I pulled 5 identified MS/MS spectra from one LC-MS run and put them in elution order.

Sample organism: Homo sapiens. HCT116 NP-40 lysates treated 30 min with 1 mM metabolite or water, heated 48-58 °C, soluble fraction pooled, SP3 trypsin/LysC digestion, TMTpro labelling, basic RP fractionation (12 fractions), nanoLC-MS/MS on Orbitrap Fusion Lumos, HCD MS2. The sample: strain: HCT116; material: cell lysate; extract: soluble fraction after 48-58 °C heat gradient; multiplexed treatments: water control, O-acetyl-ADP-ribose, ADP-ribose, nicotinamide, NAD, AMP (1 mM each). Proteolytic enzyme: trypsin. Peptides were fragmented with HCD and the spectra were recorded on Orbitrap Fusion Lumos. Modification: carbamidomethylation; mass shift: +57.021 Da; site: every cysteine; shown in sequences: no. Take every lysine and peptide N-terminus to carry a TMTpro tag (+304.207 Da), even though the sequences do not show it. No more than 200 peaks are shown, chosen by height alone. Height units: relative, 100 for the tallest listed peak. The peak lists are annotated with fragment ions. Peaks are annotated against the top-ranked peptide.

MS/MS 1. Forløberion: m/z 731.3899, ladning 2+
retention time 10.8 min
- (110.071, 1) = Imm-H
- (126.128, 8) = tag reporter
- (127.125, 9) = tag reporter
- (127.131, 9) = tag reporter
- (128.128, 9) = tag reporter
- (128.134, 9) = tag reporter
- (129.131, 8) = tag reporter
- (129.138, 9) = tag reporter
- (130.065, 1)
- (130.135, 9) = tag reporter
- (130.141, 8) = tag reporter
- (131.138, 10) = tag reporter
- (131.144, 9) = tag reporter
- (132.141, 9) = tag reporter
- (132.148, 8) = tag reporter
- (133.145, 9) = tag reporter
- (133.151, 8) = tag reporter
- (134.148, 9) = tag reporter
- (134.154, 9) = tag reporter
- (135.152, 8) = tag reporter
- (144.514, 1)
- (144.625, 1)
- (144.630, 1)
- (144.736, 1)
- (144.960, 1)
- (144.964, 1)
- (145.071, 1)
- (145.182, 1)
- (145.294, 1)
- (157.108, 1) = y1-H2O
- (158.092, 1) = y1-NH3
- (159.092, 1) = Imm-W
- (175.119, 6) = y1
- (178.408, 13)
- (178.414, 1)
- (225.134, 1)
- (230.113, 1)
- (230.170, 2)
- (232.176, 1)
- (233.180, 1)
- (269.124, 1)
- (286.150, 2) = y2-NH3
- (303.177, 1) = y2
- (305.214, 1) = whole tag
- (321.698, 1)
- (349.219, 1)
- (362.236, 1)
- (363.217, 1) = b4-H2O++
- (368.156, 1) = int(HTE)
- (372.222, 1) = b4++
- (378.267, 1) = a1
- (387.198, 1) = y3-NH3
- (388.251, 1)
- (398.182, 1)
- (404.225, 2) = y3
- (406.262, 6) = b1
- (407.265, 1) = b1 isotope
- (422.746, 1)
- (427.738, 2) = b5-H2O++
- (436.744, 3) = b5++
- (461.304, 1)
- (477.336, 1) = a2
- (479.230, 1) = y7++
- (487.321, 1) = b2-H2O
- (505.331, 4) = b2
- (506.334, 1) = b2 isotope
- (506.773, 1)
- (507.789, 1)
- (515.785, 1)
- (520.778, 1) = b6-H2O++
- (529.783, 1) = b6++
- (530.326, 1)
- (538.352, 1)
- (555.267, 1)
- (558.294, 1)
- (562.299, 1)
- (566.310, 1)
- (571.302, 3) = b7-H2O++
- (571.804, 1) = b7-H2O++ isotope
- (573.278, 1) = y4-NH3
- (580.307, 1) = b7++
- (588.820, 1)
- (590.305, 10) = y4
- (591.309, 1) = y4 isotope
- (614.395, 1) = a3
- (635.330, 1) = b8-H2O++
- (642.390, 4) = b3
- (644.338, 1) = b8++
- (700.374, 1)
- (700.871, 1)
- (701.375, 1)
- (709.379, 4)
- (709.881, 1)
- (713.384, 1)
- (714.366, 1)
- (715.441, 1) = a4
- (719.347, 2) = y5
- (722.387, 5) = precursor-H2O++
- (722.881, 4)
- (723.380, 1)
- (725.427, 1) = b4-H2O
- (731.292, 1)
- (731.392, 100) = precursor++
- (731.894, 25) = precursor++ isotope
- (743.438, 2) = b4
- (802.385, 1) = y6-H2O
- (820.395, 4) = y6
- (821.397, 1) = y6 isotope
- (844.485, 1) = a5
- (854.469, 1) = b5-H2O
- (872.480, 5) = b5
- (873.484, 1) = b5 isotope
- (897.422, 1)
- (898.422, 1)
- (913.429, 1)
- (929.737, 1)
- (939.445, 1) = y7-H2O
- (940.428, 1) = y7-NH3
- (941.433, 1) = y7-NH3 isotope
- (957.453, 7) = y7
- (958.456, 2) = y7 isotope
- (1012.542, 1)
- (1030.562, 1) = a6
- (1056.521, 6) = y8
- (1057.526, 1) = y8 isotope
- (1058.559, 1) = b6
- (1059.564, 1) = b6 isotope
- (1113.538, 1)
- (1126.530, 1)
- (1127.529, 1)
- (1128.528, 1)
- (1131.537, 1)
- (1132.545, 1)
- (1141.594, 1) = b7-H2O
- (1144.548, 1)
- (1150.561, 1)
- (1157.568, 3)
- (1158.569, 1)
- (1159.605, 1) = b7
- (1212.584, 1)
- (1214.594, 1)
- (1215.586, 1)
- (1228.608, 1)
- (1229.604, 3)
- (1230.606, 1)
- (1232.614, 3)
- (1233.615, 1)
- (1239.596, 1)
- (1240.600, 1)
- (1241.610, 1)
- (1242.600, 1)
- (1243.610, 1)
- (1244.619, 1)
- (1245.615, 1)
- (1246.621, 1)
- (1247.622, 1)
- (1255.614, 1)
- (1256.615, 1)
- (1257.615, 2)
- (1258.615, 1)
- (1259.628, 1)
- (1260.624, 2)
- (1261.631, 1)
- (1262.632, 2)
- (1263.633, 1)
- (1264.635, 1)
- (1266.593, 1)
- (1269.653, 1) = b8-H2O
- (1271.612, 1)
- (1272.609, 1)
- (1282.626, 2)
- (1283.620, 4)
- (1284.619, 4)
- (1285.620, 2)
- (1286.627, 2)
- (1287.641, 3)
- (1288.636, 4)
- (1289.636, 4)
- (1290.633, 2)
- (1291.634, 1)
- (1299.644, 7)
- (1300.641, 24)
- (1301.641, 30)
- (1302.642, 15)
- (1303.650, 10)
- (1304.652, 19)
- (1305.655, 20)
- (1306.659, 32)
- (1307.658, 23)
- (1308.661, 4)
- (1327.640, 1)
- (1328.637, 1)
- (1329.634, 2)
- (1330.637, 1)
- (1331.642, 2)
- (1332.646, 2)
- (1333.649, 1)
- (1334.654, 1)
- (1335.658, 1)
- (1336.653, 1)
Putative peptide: TVHTEWTQR
Reliability: high
Chemical formula: C58[13C]7H101N17[15N]2O19 | Calculated monoisotopic mass: 1460.7697 Da | Mass error: -3.0 ppm | Protein match: Acylamino-acid-releasing enzyme (APEH, P13798) | Precursor neutral mass: 1460.765 Da

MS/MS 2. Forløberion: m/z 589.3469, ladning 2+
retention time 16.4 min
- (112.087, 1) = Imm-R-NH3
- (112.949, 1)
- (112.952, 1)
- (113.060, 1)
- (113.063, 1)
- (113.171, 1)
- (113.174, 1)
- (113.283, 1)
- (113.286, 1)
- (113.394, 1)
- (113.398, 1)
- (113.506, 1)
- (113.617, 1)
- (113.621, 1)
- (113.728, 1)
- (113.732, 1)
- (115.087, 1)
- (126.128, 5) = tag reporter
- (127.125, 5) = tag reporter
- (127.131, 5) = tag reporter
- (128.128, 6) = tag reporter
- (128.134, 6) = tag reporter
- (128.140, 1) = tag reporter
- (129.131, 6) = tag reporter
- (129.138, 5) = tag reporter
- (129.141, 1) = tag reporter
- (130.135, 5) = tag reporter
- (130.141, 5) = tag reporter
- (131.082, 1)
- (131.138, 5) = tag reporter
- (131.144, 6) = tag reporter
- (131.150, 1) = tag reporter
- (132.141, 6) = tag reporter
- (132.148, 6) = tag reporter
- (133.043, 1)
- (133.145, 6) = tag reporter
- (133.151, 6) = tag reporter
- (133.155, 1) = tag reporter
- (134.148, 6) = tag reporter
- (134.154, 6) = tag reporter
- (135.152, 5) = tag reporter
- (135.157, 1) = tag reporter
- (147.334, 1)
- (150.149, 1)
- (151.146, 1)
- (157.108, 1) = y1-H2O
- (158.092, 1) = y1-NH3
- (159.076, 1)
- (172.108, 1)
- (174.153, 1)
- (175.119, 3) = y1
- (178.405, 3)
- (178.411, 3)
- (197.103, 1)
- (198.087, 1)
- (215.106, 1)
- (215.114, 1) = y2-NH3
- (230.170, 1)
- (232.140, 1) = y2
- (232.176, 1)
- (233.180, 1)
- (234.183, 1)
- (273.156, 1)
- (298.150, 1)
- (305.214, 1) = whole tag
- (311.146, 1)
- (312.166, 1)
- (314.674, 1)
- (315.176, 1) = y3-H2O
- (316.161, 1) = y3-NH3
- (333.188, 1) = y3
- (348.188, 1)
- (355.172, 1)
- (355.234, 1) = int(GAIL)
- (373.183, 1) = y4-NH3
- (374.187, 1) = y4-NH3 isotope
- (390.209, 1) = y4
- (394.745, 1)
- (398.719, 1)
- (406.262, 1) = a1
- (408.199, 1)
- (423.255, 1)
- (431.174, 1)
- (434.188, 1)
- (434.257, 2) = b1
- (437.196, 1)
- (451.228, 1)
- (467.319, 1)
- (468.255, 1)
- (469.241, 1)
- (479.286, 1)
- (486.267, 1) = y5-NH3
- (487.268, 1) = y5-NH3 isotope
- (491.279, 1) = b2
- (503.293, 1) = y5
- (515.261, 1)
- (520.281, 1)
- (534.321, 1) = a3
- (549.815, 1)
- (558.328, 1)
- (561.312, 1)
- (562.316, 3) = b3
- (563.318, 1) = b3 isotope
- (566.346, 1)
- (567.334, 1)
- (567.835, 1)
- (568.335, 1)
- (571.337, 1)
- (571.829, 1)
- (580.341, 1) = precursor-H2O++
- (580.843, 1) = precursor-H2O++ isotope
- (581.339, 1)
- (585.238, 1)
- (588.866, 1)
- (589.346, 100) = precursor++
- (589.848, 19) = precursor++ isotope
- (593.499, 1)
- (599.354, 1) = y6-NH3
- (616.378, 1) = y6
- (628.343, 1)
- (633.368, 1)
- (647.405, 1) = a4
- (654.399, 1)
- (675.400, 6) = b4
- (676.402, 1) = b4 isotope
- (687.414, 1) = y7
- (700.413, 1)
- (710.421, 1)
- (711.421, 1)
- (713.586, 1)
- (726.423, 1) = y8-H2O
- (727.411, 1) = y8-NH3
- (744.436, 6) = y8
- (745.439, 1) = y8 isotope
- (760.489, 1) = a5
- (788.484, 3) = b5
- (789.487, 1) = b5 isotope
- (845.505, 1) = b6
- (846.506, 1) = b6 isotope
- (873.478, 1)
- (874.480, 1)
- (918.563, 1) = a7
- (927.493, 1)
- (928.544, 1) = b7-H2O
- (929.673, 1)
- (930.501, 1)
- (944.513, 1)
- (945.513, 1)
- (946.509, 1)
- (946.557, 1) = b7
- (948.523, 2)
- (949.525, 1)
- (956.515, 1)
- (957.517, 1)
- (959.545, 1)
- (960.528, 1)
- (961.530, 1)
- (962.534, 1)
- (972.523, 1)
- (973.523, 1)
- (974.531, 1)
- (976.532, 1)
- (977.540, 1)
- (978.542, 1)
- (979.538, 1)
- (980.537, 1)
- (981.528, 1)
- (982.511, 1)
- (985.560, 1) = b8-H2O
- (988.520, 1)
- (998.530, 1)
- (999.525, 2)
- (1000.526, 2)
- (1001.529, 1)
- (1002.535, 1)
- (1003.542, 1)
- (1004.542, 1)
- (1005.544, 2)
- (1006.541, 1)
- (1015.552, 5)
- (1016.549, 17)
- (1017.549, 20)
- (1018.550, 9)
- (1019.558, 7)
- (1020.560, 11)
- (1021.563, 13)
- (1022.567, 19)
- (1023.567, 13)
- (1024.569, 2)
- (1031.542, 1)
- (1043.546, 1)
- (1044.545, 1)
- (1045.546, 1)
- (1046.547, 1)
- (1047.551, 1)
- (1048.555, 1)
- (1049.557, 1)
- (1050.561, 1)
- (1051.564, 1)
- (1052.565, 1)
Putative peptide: EGAILGTGR
Reliability: high
Chemical formula: C44[13C]7H89N13[15N]2O16 | Calculated monoisotopic mass: 1176.6787 Da | Mass error: +0.4 ppm | Protein match: Cell division cycle-associated protein 3 (CDCA3, Q99618) | Precursor neutral mass: 1176.679 Da

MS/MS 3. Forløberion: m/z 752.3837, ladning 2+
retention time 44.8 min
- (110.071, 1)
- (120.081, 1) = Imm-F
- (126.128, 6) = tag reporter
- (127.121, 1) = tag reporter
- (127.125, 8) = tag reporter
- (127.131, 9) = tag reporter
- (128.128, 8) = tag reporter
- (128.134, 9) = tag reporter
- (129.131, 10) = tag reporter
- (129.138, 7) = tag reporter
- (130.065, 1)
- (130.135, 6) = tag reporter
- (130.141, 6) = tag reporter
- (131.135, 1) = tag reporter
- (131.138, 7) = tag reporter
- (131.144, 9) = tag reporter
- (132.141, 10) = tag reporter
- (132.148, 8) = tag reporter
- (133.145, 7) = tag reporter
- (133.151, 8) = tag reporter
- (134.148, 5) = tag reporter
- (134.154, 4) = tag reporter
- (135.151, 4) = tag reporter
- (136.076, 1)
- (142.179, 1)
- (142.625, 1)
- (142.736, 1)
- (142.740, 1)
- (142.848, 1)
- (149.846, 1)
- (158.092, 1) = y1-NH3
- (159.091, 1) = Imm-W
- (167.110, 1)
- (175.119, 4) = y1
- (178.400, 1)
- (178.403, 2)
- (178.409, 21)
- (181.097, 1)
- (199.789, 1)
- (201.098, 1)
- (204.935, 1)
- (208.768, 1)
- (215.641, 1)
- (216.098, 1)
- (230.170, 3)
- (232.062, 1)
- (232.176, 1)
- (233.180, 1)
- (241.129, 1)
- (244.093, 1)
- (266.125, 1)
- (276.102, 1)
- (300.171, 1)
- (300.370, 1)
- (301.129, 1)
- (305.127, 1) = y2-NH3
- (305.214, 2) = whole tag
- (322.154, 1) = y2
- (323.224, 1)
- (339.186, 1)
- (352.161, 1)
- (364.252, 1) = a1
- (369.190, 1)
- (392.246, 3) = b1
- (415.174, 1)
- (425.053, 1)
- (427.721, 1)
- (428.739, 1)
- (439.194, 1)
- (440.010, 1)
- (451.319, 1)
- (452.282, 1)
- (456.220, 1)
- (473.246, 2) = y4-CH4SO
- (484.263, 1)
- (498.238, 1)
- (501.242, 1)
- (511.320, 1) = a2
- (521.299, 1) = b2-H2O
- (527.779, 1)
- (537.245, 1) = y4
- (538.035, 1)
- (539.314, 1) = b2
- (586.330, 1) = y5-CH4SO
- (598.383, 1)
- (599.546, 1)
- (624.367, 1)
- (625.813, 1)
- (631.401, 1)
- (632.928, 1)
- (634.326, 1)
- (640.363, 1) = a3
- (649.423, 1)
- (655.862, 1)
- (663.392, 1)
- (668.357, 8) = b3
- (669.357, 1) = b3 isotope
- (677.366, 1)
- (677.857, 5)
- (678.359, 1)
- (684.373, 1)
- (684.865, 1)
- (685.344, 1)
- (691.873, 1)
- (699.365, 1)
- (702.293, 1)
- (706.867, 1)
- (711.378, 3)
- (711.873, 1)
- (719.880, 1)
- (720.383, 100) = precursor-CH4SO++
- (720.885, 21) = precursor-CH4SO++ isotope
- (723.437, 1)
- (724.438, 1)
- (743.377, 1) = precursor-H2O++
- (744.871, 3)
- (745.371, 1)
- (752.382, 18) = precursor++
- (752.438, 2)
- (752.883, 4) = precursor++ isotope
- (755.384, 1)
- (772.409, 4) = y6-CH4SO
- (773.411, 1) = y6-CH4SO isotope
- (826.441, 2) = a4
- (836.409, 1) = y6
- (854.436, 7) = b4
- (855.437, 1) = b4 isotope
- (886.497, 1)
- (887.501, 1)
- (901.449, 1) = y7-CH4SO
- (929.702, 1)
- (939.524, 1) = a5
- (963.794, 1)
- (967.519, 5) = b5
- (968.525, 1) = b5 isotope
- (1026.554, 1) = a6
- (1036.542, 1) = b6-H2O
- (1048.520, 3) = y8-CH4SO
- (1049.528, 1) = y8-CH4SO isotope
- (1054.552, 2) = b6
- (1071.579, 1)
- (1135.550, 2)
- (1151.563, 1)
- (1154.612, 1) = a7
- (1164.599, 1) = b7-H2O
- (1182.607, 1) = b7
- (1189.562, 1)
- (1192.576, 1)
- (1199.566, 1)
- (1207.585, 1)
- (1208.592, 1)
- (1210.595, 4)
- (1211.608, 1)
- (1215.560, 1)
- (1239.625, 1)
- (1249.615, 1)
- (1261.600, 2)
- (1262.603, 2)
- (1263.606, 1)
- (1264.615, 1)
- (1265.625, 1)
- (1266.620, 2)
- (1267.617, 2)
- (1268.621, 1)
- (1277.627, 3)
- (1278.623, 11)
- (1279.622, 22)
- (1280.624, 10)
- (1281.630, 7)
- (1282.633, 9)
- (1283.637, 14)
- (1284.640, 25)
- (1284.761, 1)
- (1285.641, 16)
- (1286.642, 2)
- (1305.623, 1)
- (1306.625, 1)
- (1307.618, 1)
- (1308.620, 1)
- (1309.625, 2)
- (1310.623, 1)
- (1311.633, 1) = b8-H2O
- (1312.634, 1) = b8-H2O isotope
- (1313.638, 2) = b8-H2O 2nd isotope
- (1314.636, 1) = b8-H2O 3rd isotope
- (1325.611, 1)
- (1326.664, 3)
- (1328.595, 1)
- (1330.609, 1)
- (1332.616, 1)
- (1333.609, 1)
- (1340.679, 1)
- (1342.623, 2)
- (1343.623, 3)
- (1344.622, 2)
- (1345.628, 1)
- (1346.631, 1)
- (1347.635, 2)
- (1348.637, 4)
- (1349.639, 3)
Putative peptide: SFEWLSQM(ox)R
Reliability: fairly high
Chemical formula: C61[13C]7H103N15[15N]2O19S | Calculated monoisotopic mass: 1502.7512 Da | Mass error: +1.1 ppm | Protein match: Cytoplasmic dynein 1 heavy chain 1 (DYNC1H1, Q14204) | Precursor neutral mass: 1502.753 Da

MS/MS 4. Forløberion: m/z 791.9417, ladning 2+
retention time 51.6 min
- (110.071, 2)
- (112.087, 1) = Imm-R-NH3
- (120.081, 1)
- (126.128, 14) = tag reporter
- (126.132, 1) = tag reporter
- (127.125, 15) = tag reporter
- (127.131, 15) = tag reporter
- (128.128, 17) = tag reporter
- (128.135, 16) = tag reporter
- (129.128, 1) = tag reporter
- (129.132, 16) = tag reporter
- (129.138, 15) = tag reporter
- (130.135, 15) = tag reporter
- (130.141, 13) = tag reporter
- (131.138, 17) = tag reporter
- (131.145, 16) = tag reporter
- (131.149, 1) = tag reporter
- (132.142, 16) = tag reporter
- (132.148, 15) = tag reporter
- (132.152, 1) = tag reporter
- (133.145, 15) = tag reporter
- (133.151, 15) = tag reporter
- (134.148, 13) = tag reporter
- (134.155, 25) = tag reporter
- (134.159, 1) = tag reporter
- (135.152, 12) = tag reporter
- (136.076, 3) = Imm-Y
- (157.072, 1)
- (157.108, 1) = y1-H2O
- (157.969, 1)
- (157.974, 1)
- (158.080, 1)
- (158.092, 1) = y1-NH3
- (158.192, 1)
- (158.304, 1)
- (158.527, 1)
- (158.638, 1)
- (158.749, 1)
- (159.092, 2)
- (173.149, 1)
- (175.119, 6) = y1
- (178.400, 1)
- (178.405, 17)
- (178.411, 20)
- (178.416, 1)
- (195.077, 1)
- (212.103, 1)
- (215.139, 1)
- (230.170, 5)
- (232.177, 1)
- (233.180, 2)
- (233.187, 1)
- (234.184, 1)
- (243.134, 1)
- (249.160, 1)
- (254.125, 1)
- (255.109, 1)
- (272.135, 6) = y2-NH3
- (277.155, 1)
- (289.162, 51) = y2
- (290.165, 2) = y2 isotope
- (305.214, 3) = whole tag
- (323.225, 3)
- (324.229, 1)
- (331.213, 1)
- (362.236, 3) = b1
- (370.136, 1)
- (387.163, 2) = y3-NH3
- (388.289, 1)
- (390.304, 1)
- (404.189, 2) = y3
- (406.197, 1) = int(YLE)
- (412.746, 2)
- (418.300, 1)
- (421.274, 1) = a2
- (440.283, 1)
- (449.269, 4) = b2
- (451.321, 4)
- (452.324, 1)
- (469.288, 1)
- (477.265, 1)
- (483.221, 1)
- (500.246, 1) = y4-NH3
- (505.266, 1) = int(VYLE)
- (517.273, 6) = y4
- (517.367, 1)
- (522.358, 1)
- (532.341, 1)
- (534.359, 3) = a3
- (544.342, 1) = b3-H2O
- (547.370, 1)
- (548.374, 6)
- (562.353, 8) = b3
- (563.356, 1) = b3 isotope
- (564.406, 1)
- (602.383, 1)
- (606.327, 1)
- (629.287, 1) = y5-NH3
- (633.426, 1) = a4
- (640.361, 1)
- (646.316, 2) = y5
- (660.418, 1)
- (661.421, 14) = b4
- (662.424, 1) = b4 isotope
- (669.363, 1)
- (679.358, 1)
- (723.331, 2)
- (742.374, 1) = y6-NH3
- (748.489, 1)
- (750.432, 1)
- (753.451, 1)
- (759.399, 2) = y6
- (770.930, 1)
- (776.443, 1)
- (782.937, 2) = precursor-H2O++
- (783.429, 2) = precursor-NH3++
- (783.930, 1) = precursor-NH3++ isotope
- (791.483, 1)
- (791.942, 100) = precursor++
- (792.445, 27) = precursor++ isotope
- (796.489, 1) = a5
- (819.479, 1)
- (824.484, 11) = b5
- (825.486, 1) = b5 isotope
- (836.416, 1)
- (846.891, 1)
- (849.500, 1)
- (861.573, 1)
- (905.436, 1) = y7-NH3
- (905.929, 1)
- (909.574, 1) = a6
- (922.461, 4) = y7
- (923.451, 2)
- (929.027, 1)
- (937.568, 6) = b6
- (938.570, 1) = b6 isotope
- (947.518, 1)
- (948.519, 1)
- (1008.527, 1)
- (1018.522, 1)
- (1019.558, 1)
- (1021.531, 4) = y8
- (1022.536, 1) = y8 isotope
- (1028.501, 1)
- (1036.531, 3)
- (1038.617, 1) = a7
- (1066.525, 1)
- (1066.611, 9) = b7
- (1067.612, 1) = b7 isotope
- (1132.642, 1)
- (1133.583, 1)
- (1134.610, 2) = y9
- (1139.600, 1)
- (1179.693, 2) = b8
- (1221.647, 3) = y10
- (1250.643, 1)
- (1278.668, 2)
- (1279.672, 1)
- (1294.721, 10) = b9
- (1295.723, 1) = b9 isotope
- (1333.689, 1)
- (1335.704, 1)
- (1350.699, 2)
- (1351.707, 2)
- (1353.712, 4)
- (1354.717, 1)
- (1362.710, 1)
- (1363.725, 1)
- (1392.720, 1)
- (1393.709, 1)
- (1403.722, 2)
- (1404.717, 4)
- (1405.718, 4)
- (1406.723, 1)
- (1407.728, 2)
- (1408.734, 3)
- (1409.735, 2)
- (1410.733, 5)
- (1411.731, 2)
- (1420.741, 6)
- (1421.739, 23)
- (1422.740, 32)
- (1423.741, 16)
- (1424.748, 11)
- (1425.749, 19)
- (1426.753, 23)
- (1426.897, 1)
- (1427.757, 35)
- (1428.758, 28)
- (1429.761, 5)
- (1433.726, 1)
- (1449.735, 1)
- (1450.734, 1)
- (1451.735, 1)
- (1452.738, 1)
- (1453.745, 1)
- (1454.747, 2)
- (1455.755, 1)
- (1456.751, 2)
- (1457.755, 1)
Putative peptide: GSIVYLEIDNR
Reliability: high
Chemical formula: C64[13C]7H116N16[15N]2O22 | Calculated monoisotopic mass: 1581.8687 Da | Mass error: +0.1 ppm | Protein match: Neurogenic locus notch homolog protein 1 (NOTCH1, P46531) | Precursor neutral mass: 1581.869 Da

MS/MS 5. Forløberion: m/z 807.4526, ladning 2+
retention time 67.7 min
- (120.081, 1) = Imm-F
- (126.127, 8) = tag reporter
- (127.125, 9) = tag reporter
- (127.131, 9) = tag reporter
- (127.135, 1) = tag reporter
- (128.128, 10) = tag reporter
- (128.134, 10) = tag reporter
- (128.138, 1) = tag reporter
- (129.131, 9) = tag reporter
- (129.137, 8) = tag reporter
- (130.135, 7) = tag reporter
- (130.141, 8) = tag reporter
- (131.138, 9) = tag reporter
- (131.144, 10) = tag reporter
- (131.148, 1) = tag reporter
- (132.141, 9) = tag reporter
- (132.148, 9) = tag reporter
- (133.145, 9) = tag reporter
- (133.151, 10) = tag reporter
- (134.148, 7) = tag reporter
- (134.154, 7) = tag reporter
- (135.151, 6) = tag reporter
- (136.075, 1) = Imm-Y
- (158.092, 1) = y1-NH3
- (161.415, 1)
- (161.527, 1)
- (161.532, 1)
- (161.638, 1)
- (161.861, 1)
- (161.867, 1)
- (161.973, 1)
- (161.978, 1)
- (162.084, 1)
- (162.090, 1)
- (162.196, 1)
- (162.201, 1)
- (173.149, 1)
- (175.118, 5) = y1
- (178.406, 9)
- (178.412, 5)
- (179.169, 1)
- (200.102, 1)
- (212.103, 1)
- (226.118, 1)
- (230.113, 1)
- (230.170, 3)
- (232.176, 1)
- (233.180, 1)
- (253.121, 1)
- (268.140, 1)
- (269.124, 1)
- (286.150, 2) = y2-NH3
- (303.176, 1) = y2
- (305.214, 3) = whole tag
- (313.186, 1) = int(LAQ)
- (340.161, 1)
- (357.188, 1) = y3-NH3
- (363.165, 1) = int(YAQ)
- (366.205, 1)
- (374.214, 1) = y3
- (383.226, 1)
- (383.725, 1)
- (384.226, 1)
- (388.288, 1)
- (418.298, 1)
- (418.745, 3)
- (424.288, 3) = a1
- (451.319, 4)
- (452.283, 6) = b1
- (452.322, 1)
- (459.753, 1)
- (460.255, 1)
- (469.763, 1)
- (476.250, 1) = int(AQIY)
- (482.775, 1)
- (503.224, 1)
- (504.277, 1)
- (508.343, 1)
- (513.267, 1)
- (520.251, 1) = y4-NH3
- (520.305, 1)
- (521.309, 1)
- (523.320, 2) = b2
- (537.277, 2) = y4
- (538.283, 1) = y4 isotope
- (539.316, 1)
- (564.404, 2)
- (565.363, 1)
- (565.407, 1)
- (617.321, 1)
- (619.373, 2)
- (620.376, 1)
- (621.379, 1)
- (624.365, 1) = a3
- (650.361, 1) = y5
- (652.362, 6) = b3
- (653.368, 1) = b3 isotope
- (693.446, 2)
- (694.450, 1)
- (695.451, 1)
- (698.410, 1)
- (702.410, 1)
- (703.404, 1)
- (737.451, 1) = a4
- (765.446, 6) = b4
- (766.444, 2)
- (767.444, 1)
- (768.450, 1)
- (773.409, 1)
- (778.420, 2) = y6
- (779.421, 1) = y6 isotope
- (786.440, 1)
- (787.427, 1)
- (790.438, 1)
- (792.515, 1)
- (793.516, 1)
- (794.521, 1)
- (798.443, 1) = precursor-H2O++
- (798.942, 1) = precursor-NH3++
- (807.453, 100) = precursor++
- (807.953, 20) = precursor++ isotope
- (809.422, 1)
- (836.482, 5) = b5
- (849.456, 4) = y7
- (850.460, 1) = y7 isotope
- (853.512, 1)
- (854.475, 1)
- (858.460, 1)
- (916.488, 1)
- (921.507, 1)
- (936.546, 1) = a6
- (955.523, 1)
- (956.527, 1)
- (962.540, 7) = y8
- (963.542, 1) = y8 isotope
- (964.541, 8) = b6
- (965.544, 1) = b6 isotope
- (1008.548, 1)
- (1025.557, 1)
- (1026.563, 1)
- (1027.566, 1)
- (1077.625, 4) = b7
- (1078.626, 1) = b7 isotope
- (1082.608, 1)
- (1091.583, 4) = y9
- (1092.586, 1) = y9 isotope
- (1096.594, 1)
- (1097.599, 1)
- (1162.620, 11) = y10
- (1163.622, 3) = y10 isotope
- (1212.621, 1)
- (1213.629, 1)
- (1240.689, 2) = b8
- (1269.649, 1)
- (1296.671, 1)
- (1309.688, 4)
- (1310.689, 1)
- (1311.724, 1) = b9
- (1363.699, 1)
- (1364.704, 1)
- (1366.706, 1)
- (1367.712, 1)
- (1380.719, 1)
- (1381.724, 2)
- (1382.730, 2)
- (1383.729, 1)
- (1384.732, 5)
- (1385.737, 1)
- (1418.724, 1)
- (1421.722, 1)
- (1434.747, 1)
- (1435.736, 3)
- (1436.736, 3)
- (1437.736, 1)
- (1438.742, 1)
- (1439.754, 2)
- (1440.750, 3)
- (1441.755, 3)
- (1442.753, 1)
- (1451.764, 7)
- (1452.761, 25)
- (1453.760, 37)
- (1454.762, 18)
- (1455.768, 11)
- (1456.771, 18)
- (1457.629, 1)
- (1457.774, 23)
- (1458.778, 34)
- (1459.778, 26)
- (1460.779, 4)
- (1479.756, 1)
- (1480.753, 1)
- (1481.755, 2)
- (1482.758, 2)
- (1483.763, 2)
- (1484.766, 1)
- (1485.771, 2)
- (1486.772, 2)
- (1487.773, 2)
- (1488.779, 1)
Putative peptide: FAELAQIYAQR
Reliability: high
Chemical formula: C68[13C]7H117N17[15N]2O20 | Calculated monoisotopic mass: 1612.8898 Da | Mass error: +0.5 ppm | Protein match: Omega-amidase NIT2 (NIT2, Q9NQR4) | Precursor neutral mass: 1612.891 Da
Further peaks fit a co-eluting peptide: SQVFSTAADGQTQVEIK (3+), giving 451.319 [y1], 520.305 [b2], 564.404 [y2], 619.373 [b3], 693.446 [y3], 766.444 [b4], 792.515 [y4], 1025.557 [b7], 1096.594 [b8]